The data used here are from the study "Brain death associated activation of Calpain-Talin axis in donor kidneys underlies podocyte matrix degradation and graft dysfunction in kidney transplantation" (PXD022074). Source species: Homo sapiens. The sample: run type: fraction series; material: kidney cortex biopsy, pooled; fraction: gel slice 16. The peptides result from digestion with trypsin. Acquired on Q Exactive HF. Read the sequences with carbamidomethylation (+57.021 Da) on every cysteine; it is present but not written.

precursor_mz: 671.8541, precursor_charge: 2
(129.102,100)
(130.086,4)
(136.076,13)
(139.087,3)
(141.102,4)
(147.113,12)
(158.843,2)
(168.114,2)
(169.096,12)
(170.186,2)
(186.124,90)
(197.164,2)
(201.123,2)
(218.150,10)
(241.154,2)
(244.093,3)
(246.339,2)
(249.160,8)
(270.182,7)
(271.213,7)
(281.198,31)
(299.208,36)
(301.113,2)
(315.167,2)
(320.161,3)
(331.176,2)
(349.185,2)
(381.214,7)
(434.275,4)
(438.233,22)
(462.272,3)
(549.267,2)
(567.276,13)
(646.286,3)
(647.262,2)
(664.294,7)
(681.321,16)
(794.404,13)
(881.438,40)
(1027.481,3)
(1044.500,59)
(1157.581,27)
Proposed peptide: GKIYSLNEGYAK
Conf.: confident
Modified residues: none | Calculated monoisotopic mass: 1341.6929 Da | Backbone bonds with an ion: 10 of 11 | Protein match: Fructose-1,6-bisphosphatase isozyme 2 (FBP2, O00757) | Organism: Homo sapiens
Assignments: 129.102 -> y1-H2O; 130.086 -> y1-NH3; 136.076 -> imm. Y; 147.113 -> y1; 168.114 -> b2-H2O; 169.096 -> b2-NH3; 186.124 -> b2; 201.123 -> y2-NH3; 218.150 -> y2; 244.093 -> int NE; 271.213 -> a3; 281.198 -> b3-H2O; 299.208 -> b3; 301.113 -> int NEG; 315.167 -> int SLN; 381.214 -> y3; 434.275 -> a4; 438.233 -> y4; 462.272 -> b4; 549.267 -> y5-H2O; 567.276 -> y5; 664.294 -> y6-NH3; 681.321 -> y6; 794.404 -> y7; 881.438 -> y8; 1027.481 -> y9-NH3; 1044.500 -> y9; 1157.581 -> y10